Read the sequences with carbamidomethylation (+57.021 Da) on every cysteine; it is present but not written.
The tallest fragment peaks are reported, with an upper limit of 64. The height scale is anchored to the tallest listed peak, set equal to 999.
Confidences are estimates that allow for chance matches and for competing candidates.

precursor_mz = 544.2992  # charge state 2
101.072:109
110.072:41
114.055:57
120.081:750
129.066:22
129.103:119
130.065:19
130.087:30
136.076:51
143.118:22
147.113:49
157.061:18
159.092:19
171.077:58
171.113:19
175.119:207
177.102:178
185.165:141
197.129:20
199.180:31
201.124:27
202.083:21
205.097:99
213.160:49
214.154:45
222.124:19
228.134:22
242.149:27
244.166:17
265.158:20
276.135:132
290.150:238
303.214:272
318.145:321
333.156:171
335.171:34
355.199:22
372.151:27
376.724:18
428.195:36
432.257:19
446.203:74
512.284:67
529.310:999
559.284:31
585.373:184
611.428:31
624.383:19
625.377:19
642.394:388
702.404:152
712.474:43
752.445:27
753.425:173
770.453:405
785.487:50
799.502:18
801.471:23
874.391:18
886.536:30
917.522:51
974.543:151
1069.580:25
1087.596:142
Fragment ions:
- 101.072: imm(Q)
- 114.055: b1
- 120.081: imm(F)
- 171.077: b2
- 175.119: y1
- 177.102: internal-GF-CO
- 205.097: internal-GF
- 214.154: internal-QI-CO
- 242.149: internal-QI
- 265.158: y4++
- 276.135: internal-FQ
- 290.150: a3
- 303.214: y2
- 318.145: b3
- 333.156: internal-GFQ
- 355.199: internal-PEK
- 376.724: y6-H2O++
- 428.195: b4-H2O
- 432.257: y3
- 446.203: b4
- 512.284: y4-NH3
- 529.310: y4
- 559.284: b5
- 624.383: y5-H2O
- 642.394: y5
- 752.445: y6-H2O
- 753.425: y6-NH3
- 770.453: y6
- 917.522: y7
- 974.543: y8
- 1087.596: precursor
Leading candidate: (ac)-AGFQIPEKR (prob. 0.99)
Modifications: acetylation on the N-terminus
Chemical formula: C49H78N14O14
Precursor mass error: +1.5 ppm
Cleavages seen: 8 of 8
Source protein: 14-3-3-like protein, putative (Tb11.02.4700, Q384Y3)
Protein's organism: Trypanosoma brucei
Precursor neutral mass: 1086.584 Da
Residues the ladder does not order: none

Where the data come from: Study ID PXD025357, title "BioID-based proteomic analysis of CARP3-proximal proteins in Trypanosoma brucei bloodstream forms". The sample derives from Trypanosoma brucei. Sample conditions: material: cells; time: bloodstream form. Digestion protease: trypsin. The data come from Q Exactive. Fragments with a clear isotope pattern were recalculated as singly charged ions.